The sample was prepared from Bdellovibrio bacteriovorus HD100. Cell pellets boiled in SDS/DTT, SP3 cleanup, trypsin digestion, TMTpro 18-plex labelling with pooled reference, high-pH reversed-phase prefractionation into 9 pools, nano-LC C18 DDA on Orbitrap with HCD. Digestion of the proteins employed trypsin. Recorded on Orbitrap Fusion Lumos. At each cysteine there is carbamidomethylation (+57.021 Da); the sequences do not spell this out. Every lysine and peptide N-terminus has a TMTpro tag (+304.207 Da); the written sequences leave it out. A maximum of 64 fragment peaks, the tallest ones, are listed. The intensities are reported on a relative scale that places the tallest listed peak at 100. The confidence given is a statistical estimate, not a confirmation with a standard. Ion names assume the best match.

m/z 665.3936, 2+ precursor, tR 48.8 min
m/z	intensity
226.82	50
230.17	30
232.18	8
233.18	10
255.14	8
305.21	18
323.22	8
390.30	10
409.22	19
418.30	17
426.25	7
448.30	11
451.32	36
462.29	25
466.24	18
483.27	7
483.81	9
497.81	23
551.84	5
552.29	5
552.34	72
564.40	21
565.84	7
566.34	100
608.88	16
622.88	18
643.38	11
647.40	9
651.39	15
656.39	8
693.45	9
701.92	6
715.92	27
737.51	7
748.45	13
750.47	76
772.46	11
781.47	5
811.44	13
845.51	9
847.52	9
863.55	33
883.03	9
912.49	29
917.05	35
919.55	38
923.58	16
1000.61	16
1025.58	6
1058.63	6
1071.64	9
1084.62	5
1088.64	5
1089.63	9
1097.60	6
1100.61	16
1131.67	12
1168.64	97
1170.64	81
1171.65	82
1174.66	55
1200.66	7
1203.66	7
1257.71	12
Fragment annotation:
m/z 912.49: y10
m/z 409.22: y4-NH3
m/z 305.21: cleaved tag
m/z 466.24: y5-NH3
m/z 418.30: b1
m/z 811.44: y9
m/z 748.45: b5
m/z 390.30: a1
m/z 847.52: b6
m/z 647.40: b4
m/z 656.39: prec-H2O²⁺
m/z 255.14: y2-NH3
m/z 426.25: y4
m/z 483.27: y5
Sequence: LTGATVGPGPR 90%
Share of listed intensity explained: 13% | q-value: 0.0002 | Protein: Cytochrome c domain-containing protein (Bd2528, Q6MK82) | Position in protein: 322-332 | Residues the ladder does not order: G3-A4, P8-R11
Another precursor seems to contribute: KGEAHIGELK/3 at m/z 665.41, with y1 451.32, y2 564.40, y3 693.45, y4 750.47, y5 863.55, b3 923.58, y6 1000.61, y7 1071.64, b5 1131.67, y9 1257.71